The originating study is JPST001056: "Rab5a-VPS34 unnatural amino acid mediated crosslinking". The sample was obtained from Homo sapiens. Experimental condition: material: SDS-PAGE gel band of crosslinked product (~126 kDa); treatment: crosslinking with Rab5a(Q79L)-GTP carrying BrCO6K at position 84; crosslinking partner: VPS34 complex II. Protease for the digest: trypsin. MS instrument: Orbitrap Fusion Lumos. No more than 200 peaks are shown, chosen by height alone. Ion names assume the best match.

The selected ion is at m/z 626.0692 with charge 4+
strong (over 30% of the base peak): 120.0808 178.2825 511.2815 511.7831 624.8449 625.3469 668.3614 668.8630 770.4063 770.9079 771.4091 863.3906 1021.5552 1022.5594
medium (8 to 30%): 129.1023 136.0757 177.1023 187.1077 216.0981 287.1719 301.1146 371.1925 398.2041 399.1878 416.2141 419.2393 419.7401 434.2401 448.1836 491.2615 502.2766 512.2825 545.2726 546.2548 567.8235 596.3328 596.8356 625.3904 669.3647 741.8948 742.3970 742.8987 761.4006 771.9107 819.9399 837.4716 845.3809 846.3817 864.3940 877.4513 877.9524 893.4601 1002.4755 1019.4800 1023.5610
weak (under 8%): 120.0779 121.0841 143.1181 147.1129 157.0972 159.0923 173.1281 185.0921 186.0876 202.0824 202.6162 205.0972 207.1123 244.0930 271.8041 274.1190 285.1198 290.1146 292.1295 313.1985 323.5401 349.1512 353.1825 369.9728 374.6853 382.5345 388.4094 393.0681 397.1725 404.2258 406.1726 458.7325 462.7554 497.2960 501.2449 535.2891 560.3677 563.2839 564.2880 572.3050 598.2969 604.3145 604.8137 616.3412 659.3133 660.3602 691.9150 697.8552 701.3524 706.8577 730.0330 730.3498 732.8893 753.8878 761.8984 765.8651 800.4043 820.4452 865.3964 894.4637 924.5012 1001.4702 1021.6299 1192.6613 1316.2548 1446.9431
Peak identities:
mz,ion
120.0808,immonium F
121.0841,immonium F iso1
129.1023,y1-H2O
147.1129,y1
157.0972,internal-VG
177.1023,internal-FG-CO
185.0921,internal-PS
186.0876,internal-GGA
202.0824,internal-SGG
205.0972,internal-FG
216.0981,b2
244.0930,internal-GAD
274.1190,internal-GFS-H2O
285.1198,b3-H2O
292.1295,internal-GFS
301.1146,internal-GGAD
313.1985,y5 2+
349.1512,internal-GFSG
397.1725,internal-PSPD
398.2041,b4-H2O
399.1878,b4-NH3
416.2141,b4
419.2393,y7 2+
419.7401,y7 2+ iso1
462.7554,y8 2+
497.2960,y4
502.2766,y9-H2O 2+
511.2815,y9 2+
511.7831,y9 2+ iso1
512.2825,y9 2+ iso2
535.2891,a5
545.2726,b5-H2O
546.2548,b5-NH3
563.2839,b5
564.2880,b5 iso1
567.8235,y10 2+
596.3328,y11 2+
596.8356,y11 2+ iso1
659.3133,b7-H2O
668.3614,y13 2+
668.8630,y13 2+ iso1
669.3647,y13 2+ iso2
730.3498,b8-H2O
732.8893,y14-H2O 2+
741.8948,y14 2+
742.3970,y14 2+ iso1
742.8987,y14 2+ iso2
761.4006,y15-H2O 2+
761.8984,y15-H2O 2+ iso1
770.4063,y15 2+
770.9079,y15 2+ iso1
771.4091,y15 2+ iso2
771.9107,y15 2+ iso3
819.9399,y16 2+
820.4452,y16 2+ iso1
837.4716,y7
845.3809,b9-H2O
846.3817,b9-H2O iso1
863.3906,b9
864.3940,b9 iso1
865.3964,b9 iso2
877.4513,y17 2+
877.9524,y17 2+ iso1
924.5012,y8
1001.4702,b11-H2O
1002.4755,b11-H2O iso1
1019.4800,b11
1021.5552,y9
1022.5594,y9 iso1
1023.5610,y9 iso2
Top candidate: QSSIFGGADVGFSGGIPSPDKGHRK (prob. 99%)
Formula: C109H169N33O35; Intensity explained: 74%; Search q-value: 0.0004; Organism: Homo sapiens; Residues whose order the peaks leave open: Q1-S2, S3-I4, G6-A8, S13-G14, P19-D20, G22-R24